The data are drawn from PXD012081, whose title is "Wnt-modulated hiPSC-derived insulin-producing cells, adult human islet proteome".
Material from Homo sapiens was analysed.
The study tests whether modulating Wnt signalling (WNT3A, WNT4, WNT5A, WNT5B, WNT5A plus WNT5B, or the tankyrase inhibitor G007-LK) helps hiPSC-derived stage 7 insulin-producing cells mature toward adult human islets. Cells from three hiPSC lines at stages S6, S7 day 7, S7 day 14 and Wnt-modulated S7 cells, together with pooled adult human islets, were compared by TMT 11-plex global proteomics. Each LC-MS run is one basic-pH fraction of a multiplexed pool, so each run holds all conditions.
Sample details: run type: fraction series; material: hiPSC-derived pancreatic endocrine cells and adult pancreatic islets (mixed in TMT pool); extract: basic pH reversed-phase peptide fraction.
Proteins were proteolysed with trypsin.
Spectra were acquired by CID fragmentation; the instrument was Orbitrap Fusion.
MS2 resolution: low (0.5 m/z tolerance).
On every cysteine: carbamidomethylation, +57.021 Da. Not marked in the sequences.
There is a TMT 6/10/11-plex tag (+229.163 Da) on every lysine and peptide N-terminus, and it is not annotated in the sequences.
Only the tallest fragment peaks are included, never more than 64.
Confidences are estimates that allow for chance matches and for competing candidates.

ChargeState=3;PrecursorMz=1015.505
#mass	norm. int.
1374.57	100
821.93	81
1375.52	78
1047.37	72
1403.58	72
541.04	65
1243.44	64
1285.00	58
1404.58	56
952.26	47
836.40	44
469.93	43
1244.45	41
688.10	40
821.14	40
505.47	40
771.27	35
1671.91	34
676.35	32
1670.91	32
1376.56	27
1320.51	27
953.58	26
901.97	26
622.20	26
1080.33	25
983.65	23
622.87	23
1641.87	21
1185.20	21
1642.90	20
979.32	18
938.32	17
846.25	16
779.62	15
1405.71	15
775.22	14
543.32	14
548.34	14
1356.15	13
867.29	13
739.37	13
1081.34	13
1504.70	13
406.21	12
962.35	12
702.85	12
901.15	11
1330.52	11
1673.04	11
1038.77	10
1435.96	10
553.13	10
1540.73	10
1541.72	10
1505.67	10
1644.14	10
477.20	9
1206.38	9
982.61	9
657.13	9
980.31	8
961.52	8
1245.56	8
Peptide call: QAGGPVQAAAYCPGLPASCLAVQAAACR, 99%
Modified residues: only the fixed ones; Formula: C126[13C]4H211N38[15N]O39S3; Theoretical neutral mass: 3043.4993 Da; Share of listed intensity explained: 60%; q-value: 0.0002; Protein match: Uncharacterized protein C2orf72 (C2orf72, A6NCS6); Taxon: Homo sapiens; Observed mass: 3043.493 Da
Fragment annotation: 406.21 [y3], 469.93 [b8^2], 477.20 [y4], 543.32 [b4], 548.34 [y5], 622.20 [b5-H2O or b11^2], 676.35 [y6], 688.10 [y13^2], 739.37 [b6], 775.22 [y7], 779.62 [b14^2], 821.14 [y16^2], 836.40 [b15^2], 846.25 [y8], 867.29 [b7], 938.32 [b8], 1080.33 [b10 or y21-H2O^2], 1185.20 [b22^2], 1206.38 [y11], 1243.44 [b11], 1244.45 [b11 13C], 1285.00 [b24^2], 1320.51 [b25^2], 1356.15 [b26^2], 1374.57 [y13], 1375.52 [y13 13C], 1403.58 [b12], 1404.58 [b12 13C], 1435.96 [b27^2], 1641.87 [y16], 1642.90 [y16 13C], 1670.91 [b15], 1671.91 [b15 13C]